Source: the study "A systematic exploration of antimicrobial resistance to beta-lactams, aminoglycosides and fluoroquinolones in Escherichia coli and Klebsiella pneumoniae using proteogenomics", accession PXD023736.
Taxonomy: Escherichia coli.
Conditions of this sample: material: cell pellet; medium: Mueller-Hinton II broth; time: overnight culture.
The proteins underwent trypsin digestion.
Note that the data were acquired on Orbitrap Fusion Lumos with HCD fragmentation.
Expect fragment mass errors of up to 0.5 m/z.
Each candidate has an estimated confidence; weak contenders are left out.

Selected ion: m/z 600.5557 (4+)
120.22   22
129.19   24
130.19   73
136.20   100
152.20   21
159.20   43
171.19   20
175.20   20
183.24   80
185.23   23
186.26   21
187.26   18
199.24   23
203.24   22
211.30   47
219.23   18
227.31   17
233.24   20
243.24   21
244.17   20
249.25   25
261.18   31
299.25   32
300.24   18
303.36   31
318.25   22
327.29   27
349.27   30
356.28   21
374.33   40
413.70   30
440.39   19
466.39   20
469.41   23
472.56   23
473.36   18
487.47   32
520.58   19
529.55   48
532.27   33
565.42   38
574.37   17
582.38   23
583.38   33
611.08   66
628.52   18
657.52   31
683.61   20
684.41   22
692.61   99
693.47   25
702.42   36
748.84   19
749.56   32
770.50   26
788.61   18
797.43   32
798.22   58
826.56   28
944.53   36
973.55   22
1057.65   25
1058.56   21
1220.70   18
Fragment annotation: y2 = 303.36 | y2(2+) = 152.20 | y4 = 565.42 | y5 = 702.42 | y7 = 944.53 | y8 = 1057.65 | y8(2+) = 529.55 | y9 = 1220.70 | y9(2+) = 611.08 | y10(2+) = 692.61 | y11(2+) = 748.84 | y12(2+) = 797.43 | y12(3+) = 532.27 | b3 = 349.27 | b3(2+) = 175.20 | y1-18 = 129.19 | y1-17 = 130.19 | y10-18(2+) = 683.61 | b2-18 = 203.24 | y5-18 or y16(3+) = 684.41 | y12-18(2+) or b7-18 = 788.61 | imm F = 120.22 | imm Y = 136.20 | imm W = 159.20 | y8 13C = 1058.56
Leading candidate: YGQLGWTPLYYLNQHFDRK - 0.99
Modified residues: none
Elemental formula: C114H159N29O29
Precursor mass error: +3.3 ppm
Matched intensity: 47%
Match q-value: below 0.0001
Species: Escherichia coli
Order not fixed by the main ion series: Y1-Q3, L4-T7, N13-Q14, F16-D17, R18-K19